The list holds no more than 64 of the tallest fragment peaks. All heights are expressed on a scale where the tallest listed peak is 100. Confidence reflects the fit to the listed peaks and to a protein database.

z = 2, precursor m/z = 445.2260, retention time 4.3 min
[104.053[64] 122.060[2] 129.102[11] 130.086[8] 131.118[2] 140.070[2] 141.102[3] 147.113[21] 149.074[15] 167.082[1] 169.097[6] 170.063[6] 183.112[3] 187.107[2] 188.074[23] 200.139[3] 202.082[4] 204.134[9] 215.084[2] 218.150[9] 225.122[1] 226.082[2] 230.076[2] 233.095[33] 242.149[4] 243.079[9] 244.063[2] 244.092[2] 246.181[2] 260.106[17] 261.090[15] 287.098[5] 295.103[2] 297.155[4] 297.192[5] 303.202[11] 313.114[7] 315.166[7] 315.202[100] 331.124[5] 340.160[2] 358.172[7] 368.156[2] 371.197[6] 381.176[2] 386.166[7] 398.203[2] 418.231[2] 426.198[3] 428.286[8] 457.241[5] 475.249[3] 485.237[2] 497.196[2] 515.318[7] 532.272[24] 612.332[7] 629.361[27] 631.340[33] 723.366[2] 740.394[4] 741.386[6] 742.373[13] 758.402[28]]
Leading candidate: MENSLPAK
Probability correct: 0.99
Other possibilities: none close
PTMs: none; Matched intensity: 63%; Bonds covered: 7 of 7; Order not shown by the fragments: none
Fragment annotation:
315.202 y3
104.053 Imm-M
233.095 a2
758.402 y7
629.361 y6
147.113 y1
261.090 b2
129.102 y1-H2O
218.150 y2
243.079 b2-H2O
428.286 y4
130.086 y1-NH3
313.114 internal ENS-H2O
515.318 y5
315.166 internal NSL
612.332 y6-NH3
169.097 internal PA
297.192 y3-H2O
331.124 internal ENS
740.394 y7-H2O
297.155 internal NSL-H2O
202.082 internal NS
200.139 y2-H2O
141.102 internal PA-CO
226.082 internal EN-H2O
244.092 internal EN

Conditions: Digested with trypsin. Recorded on Orbitrap Fusion Lumos.